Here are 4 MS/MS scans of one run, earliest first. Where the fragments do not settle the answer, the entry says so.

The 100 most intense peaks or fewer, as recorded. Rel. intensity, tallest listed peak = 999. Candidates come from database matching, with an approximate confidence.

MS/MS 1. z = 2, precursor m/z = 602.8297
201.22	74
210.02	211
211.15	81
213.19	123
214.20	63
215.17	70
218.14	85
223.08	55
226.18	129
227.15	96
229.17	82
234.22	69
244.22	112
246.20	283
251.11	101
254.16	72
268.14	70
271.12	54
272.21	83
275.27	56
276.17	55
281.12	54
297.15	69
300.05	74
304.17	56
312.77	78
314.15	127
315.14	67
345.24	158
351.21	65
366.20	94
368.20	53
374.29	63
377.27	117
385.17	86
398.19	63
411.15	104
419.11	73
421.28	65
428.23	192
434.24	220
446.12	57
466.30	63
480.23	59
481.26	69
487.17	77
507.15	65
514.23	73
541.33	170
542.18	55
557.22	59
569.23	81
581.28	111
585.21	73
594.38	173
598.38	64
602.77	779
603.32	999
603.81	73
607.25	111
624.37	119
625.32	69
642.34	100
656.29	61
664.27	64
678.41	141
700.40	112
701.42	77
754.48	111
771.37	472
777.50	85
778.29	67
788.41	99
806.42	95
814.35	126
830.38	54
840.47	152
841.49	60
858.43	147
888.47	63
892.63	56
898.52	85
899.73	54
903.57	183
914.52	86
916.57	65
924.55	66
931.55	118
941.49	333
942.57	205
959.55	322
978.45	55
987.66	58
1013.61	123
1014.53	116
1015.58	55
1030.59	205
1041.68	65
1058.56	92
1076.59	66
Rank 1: (+43.01)-RLDITESTVK (80%); or anything else (20%)
Neutral mass: 1203.645 Da
Annotated peaks: 229.17 [y2-NH3], 246.20 [y2], 411.15 [b3-NH3], 428.23 [b3], 434.24 [y4], 541.33 [b4], 542.18 [b4 M+1], 624.37 [b5-H2O], 642.34 [b5], 664.27 [y6], 771.37 [b6], 777.50 [y7], 840.47 [b7-H2O], 858.43 [b7], 941.49 [b8-H2O], 942.57 [b8-H2O M+1], 959.55 [b8], 1058.56 [b9]

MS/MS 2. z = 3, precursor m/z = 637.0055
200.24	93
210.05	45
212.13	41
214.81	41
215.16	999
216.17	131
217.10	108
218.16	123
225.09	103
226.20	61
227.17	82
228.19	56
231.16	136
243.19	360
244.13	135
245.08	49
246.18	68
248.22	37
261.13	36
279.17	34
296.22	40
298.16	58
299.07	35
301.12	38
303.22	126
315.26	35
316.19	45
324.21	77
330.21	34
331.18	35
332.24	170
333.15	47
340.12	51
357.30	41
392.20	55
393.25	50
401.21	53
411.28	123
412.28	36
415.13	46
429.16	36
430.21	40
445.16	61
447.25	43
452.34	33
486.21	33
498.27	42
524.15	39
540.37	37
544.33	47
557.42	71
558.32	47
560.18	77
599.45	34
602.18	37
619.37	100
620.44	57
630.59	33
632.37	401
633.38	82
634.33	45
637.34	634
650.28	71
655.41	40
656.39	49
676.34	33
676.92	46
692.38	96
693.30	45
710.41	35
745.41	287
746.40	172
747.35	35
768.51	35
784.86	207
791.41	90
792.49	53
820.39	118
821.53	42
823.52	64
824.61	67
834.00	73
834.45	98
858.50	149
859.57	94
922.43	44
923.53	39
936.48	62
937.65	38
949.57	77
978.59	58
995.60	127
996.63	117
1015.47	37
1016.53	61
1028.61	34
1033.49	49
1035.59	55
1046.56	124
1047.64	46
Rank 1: EIVSELN(+0.98)KHIIGQDNAK (90%)
Formula: C82H137N23O29 | Backbone bonds with an ion: 9 of 16 | Neutral mass: 1907.995 Da
Annotated peaks: 200.24 [y2-H2O], 215.16 [a2], 218.16 [y2], 225.09 [b2-H2O], 243.19 [b2], 324.21 [b3-H2O], 332.24 [y3], 411.28 [b4-H2O], 412.28 [b4-H2O M+1], 447.25 [y4], 498.27 [y9(2+)], 632.37 [y6], 633.38 [y6 M+1], 745.41 [y7], 746.40 [y7 M+1], 784.86 [y14(2+)], 834.00 [y15(2+)], 858.50 [y8], 859.57 [y8 M+1], 995.60 [y9]

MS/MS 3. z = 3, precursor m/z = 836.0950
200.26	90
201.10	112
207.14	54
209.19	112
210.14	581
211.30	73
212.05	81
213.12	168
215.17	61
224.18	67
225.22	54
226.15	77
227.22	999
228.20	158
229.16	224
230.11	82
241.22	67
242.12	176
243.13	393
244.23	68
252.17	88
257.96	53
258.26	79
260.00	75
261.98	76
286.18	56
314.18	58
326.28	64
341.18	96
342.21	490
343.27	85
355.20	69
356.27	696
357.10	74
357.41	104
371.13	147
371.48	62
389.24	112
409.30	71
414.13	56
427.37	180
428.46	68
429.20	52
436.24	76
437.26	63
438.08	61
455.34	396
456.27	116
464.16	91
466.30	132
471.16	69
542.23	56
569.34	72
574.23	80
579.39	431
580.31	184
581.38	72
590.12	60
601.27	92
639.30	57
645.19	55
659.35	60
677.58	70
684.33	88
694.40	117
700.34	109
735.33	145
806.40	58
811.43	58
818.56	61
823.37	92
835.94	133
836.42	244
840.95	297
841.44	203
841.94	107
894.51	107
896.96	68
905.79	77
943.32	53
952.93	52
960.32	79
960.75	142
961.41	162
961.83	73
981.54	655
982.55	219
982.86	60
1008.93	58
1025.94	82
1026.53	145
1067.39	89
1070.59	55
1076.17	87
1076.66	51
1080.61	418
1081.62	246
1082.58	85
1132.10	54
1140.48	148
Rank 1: ILEVLQEPDNHHVSAEDLYKR via the M+1 peak (55%); or ILEVLQEPDN(+0.98)HHVSAEDLYKR (30%); or anything else (15%)
Neutral mass: 2505.263 Da (M+1 peak)
Annotated peaks for the first candidate: 209.19 [b2-H2O], 227.22 [b2], 286.18 [y2-NH3], 356.27 [b3], 357.10 [b3 M+1], 427.37 [a4], 455.34 [b4], 456.27 [b4 M+1], 466.30 [y3], 579.39 [y4], 580.31 [y4 M+1], 694.40 [y5], 735.33 [b19(3+) or y12(2+)], 823.37 [y6], 840.95 [y14(2+)], 894.51 [y7], 981.54 [y8], 982.55 [y8 M+1], 1025.94 [y17(2+)], 1080.61 [y9], 1081.62 [y9 M+1]

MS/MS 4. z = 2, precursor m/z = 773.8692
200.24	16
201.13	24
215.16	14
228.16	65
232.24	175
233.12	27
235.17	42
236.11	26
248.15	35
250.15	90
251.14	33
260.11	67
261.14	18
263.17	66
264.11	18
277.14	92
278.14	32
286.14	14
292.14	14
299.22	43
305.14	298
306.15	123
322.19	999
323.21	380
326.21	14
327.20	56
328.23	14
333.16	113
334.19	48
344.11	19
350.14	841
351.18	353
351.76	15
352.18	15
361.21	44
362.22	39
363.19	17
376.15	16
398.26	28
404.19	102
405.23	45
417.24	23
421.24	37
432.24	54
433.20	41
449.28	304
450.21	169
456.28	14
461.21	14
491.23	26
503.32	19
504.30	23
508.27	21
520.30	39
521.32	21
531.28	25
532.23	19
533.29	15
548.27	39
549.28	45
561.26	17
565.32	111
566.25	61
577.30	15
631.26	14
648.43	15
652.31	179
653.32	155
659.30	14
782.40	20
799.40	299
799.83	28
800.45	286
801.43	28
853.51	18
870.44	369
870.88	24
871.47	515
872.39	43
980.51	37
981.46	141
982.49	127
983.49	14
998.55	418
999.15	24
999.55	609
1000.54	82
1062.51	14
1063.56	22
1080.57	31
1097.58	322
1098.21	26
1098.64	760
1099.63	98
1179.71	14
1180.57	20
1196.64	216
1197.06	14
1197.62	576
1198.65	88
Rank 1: unidentified
Neutral mass: 1545.724 Da

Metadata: Proteins were subjected to digestion with trypsin. Method used for fragmentation: HCD. The fragment scans are low resolution (about ±0.5 m/z).